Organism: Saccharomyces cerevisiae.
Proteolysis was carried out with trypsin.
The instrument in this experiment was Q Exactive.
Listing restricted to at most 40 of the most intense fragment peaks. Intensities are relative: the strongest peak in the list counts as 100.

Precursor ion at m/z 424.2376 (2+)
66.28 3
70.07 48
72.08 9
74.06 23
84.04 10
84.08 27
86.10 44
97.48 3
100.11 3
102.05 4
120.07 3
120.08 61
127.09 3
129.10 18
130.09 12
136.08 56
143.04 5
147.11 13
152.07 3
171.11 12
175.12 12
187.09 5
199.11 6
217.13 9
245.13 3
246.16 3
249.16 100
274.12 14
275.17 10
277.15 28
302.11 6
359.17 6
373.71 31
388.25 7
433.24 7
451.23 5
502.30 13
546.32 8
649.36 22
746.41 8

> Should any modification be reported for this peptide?
None.

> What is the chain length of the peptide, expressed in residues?
Residue count: 8.

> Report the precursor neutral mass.
Subtract 1.00728 from the m/z and multiply the result by 2: 846.461 Da.

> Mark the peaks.
147.11 → y1 +K
275.17 → y3 +GA
388.25 → y4 +I
502.30 → y5 +N
649.36 → y6 +F
746.41 → y7 +P
373.71 → y7^2+
199.11 → b2 +TP
129.10 → y1-18
130.09 → y1-17
74.06 → a1
171.11 → a2
217.13 → int PF-28
245.13 → int PF
359.17 → int PFN
70.07 → Imm-P
84.08 → Imm-K-17
86.10 → Imm-L/I
120.08 → Imm-F

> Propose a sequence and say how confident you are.
1. TPFNIGAK: high

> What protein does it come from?
Diacylglycerol pyrophosphate phosphatase 1 (DPP1, Q05521), residues 9 to 16.